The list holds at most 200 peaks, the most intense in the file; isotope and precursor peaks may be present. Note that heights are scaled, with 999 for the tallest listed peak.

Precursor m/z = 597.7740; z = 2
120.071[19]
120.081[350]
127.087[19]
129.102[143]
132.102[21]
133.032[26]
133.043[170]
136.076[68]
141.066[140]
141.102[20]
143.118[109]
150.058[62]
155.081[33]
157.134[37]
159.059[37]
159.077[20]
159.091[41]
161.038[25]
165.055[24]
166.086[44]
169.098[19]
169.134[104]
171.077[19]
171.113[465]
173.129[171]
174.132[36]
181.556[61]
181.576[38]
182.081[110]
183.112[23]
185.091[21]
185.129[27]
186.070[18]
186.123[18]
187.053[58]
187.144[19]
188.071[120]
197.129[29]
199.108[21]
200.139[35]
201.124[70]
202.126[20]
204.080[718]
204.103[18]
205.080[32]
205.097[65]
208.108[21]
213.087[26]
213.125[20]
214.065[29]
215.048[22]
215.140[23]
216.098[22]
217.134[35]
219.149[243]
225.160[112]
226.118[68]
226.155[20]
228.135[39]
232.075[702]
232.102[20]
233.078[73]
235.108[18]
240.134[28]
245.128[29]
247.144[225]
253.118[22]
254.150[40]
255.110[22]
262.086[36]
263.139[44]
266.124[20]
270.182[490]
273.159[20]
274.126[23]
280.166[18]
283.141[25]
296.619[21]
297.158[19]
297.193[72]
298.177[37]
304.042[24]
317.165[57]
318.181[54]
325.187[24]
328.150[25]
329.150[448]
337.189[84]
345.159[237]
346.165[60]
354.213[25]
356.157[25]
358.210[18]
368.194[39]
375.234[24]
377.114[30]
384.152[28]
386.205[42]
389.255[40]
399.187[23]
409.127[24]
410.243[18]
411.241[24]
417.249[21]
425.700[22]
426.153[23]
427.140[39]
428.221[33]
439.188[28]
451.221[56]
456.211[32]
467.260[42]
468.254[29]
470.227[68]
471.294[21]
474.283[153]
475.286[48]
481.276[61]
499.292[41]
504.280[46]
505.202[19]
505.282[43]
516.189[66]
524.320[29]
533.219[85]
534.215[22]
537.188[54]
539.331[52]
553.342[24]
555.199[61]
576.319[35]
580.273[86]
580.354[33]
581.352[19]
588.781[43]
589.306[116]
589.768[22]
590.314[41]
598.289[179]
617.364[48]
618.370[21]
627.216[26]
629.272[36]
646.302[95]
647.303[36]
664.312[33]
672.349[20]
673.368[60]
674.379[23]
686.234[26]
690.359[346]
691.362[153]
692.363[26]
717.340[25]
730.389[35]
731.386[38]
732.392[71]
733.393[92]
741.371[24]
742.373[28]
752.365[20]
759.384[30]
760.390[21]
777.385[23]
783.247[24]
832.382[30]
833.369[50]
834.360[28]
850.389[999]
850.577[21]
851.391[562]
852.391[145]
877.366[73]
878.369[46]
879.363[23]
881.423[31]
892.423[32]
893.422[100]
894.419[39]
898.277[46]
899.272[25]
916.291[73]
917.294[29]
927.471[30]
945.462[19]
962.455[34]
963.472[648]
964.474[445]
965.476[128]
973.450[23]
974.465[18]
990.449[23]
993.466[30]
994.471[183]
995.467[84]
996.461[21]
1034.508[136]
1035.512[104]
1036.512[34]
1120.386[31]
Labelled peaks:
y_1 205.097
y_2 318.181
y_3 474.283
y_4 589.306
y_5 690.359
y_6 850.389
y_6 2+ 425.700
y_7 963.472
y_8 1034.508
b_2 232.075
b_3 345.159
b_7 877.366
b_7 2+ 439.188
b_8 990.449
y_5-H2O 672.349
y_6-H2O 832.382
y_6-NH3 833.369
y_7-H2O 945.462
b_2-H2O 214.065
a_1 133.043
a_2 204.080
a_3 317.165
a_8 962.455
internal-AI-CO 157.134
internal-AI 185.129
internal-C(+57.02)T 262.086
internal-C(+57.02)TD 377.114
immonium W 159.091
b_2 isotope 233.078
b_3 isotope 346.165
y_3 isotope 475.286
y_4 isotope 590.314
y_5 isotope 691.362
y_5 2nd isotope 692.363
y_6 isotope 851.391
y_6 2nd isotope 852.391
b_7 isotope 878.369
y_7 isotope 964.474
y_7 2nd isotope 965.476
y_8 isotope 1035.512
y_8 2nd isotope 1036.512
Call: C(+57.02)AIC(+57.02)TDRIW (confidence 99%)
Modifications: carbamidomethylation on C1 and carbamidomethylation on C4 | Theoretical neutral mass: 1193.5321 Da | Error: +1.1 ppm | Share of listed intensity explained: 44% | Backbone bonds with an ion: 8 of 8 | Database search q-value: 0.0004 | Organism: Homo sapiens | Peptide ends: one end was not made by the enzyme | Stretches of unproven order: none

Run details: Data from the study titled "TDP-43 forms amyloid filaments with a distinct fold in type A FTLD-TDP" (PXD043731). Species sampled: Homo sapiens. The study determines cryo-EM structures of assembled TDP-43 filaments from prefrontal cortex of individuals with type A FTLD-TDP. Mass spectrometry of the sarkosyl-insoluble, pronase-treated filament fraction was used to identify post-translational modifications of assembled TDP-43. The two runs are STAGE-tip fractions of chymotryptic digests; there is no control group. Protease for the digest: chymotrypsin. Instrument: Orbitrap Eclipse, HCD.